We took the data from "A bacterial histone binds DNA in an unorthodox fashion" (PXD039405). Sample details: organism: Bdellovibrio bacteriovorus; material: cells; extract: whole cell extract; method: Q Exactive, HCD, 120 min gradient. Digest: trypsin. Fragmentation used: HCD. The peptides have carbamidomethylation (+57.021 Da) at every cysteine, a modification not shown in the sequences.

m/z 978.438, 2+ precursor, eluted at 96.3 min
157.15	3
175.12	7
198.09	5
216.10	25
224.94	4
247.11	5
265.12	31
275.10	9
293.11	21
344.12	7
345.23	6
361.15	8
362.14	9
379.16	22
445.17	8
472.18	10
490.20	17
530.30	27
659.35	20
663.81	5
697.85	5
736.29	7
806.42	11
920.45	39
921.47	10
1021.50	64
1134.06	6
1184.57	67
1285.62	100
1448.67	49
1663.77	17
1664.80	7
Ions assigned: {"175.12": "y1 +R", "345.23": "y3 +AV", "530.30": "y5 +GQ", "659.35": "y6 +E", "806.42": "y7 +F", "920.45": "y8 +N", "1021.50": "y9 +T", "1184.57": "y10 +Y", "1285.62": "y11 +T", "1448.67": "y12 +Y", "1663.77": "y14 +SQ", "293.11": "b2 +EY", "275.10": "b2-H2O", "362.14": "b3-H2O", "490.20": "b4-H2O", "265.12": "a2", "198.09": "internal-SQ-H2O", "216.10": "internal-SQ", "361.15": "internal-YSQ-H2O", "379.16": "internal-YSQ"}
Ranking:
1) EYSQYTYTNFEGQAVR [90%]
Formula: C87H122N22O30
Matched intensity: 88%
Backbone bonds with an ion: 11 of 15
From protein: DUF4288 domain-containing protein (B9G79_11965, A0A1Z3N9Y0)
Location: 58-73
Taxon: Bdellovibrio bacteriovorus
Measured neutral mass: 1954.861 Da
Residues whose order the peaks leave open: E1-Y2, S3-Q4, G12-Q13, A14-V15